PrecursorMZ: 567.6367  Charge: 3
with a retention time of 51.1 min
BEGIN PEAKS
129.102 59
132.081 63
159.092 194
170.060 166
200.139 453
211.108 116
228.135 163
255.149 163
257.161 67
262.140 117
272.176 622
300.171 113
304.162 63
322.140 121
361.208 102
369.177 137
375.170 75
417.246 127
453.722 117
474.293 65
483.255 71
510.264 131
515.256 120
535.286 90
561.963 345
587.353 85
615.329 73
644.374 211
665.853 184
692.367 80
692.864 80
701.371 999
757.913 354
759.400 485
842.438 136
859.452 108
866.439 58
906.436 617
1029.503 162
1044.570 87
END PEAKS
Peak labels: 262.140 (y(2) +DK), 361.208 (y(3) +V), 474.293 (y(4) +I), 859.452 (y(8)), 1044.570 (y(10) +GK), 615.329 (y(12) 2+ +NA), 665.853 (y(13) 2+ +T), 701.371 (y(14) 2+ +A), 757.913 (y(15) 2+ +I), 300.171 (b(2) +WI), 129.102 (y(1)-H2O), 692.367 (y(14)-H2O 2+), 692.864 (y(14)-NH3 2+), 272.176 (a(2)), 561.963 (precursor-NH3 3+), 257.161 (internal AGK), 159.092 (imm W)
First choice: WIATNAGKDGNVIVDK (99%)
Modifications: none
Molecular formula: C75H121N21O24
Precursor mass error: -0.6 ppm
Cleavages seen: 9 of 15
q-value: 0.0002
From protein: Chaperonin GroEL (groEL, Q3ZYW8)
Taxon: Dehalococcoides mccartyi
Measured neutral mass: 1699.888 Da
Order taken from the database: N5-A6, G7-K8, D9-V12, D15-K16

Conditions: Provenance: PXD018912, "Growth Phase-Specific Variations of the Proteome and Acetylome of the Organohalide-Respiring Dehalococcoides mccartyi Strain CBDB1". Material from Dehalococcoides mccartyi CBDB1 was analysed. Sample conditions: strain: CBDB1; material: cells; medium: carbonate-buffered synthetic medium with acetate, hydrogen and 1,2,3-trichlorobenzene. The protease used was trypsin.